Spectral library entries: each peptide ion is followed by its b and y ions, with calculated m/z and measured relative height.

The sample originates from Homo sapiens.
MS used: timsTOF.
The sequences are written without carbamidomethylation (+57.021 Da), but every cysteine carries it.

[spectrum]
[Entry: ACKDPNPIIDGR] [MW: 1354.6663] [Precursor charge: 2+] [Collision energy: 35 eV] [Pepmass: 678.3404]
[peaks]
(232.140, 76) "y2"
(360.170, 100) "b3"
(475.197, 71) "b4"
(572.250, 48) "b5"
(670.388, 73) "y6"
(686.293, 61) "b6"
(783.345, 29) "b7"
(784.431, 71) "y7"
(881.484, 92) "y8"
(896.429, 87) "b8"
(996.511, 92) "y9"

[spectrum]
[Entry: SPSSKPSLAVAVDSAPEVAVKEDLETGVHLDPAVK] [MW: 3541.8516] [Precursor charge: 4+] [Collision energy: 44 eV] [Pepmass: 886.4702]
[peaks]
(246.181, 14) "y2"
(359.156, 26) "b4"
(414.271, 26) "y4"
(428.232, 48) "b9++"
(468.269, 30) "y9++"
(477.766, 59) "b10++"
(487.251, 31) "b5"
(513.285, 4) "b11++"
(518.793, 28) "y10++"
(529.298, 44) "y5"
(562.819, 28) "b12++"
(620.333, 100) "b13++"
(642.382, 23) "y6"
(779.441, 16) "y7"
(784.420, 33) "b8"
(812.415, 16) "b17++"
(855.457, 24) "b9"
(910.991, 22) "y17++"
(935.531, 15) "y9"
(954.525, 30) "b10"
(960.525, 11) "y18++"
(1025.047, 30) "y19++"
(1025.563, 5) "b11"
(1036.579, 29) "y10"
(1073.573, 66) "y20++"
(1075.571, 22) "b22++"
(1109.092, 30) "y21++"
(1124.631, 22) "b12"
(1152.608, 9) "y22++"
(1210.121, 27) "y23++"
(1239.658, 38) "b13"
(1522.775, 45) "y14"

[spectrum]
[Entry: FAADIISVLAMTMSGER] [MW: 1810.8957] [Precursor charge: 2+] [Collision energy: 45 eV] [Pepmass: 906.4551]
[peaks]
(405.177, 32) "b4"
(518.261, 100) "b5"
(631.345, 6) "b6"
(680.303, 96) "y6"
(718.377, 45) "b7"
(811.344, 67) "y7"
(882.381, 86) "y8"
(930.529, 39) "b9"
(995.465, 20) "y9"
(1001.567, 35) "b10"
(1094.533, 45) "y10"
(1181.565, 54) "y11"
(1233.655, 18) "b12"
(1294.649, 38) "y12"

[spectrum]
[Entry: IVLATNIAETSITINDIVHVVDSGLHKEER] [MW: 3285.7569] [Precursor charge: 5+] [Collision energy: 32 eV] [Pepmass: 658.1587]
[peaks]
(397.281, 24) "b4"
(433.204, 59) "y3"
(478.251, 34) "y8++"
(535.765, 39) "y9++"
(561.299, 13) "y4"
(612.372, 18) "b6"
(634.833, 51) "y11++"
(698.358, 25) "y5"
(703.363, 100) "y12++"
(725.456, 22) "b7"
(752.897, 50) "y13++"
(811.442, 23) "y6"
(866.952, 46) "y15++"
(868.464, 25) "y7"
(923.974, 58) "y16++"
(980.516, 43) "y17++"
(1031.040, 34) "y18++"
(1070.522, 20) "y9"
(1169.591, 38) "y10"

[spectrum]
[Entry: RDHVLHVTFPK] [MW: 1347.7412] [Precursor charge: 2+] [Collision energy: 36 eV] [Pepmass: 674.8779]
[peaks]
(244.166, 61) "y2"
(391.234, 58) "y3"
(492.282, 100) "y4"
(508.263, 43) "b4"
(591.350, 76) "y5"
(621.347, 11) "b5"
(728.409, 62) "y6"
(758.406, 33) "b6"
(841.493, 37) "y7"
(857.474, 41) "b7"
(958.522, 54) "b8"
(1077.620, 40) "y9"
(1105.590, 10) "b9"

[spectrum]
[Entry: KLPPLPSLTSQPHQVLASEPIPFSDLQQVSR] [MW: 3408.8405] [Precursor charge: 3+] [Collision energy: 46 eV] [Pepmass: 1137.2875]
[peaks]
(489.278, 19) "y4"
(693.872, 69) "y12++"
(762.930, 45) "b14++"
(812.464, 70) "b15++"
(846.545, 51) "b8"
(869.007, 100) "b16++"
(904.525, 64) "b17++"
(932.480, 29) "y8"
(1007.534, 58) "y18++"
(1012.562, 48) "b19++"
(1061.089, 54) "b20++"
(1162.683, 59) "b11"
(1386.738, 18) "y12"

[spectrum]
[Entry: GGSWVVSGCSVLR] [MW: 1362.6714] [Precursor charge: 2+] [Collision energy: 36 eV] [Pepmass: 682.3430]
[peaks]
(487.230, 63) "b5"
(586.298, 39) "b6"
(634.334, 48) "y5"
(673.330, 42) "b7"
(691.356, 27) "y6"
(730.352, 57) "b8"
(778.388, 100) "y7"
(877.456, 33) "y8"
(976.524, 31) "y9"

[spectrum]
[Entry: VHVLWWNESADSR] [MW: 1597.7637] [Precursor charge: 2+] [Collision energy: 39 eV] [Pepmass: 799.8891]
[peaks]
(336.203, 100) "b3"
(449.287, 73) "b4"
(635.366, 6) "b5"
(664.290, 59) "y6"
(778.333, 30) "y7"
(964.412, 34) "y8"
(1150.491, 30) "y9"
(1263.575, 28) "y10"
(1362.644, 40) "y11"

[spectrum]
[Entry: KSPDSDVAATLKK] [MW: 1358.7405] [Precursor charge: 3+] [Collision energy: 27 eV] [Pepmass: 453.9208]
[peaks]
(245.173, 32) "y4++"
(275.208, 18) "y2"
(365.174, 42) "b7++"
(388.292, 42) "y3"
(428.214, 18) "b4"
(489.340, 33) "y4"
(515.246, 24) "b5"
(560.377, 35) "y5"
(572.814, 42) "y11++"
(607.325, 19) "b12++"
(616.330, 39) "y12++"
(630.273, 100) "b6"
(631.414, 93) "y6"
(729.341, 48) "b7"
(730.482, 13) "y7"
(800.378, 18) "b8"
(845.509, 6) "y8"
(871.416, 18) "b9"
(932.541, 12) "y9"
(1047.568, 23) "y10"
(1085.547, 9) "b11"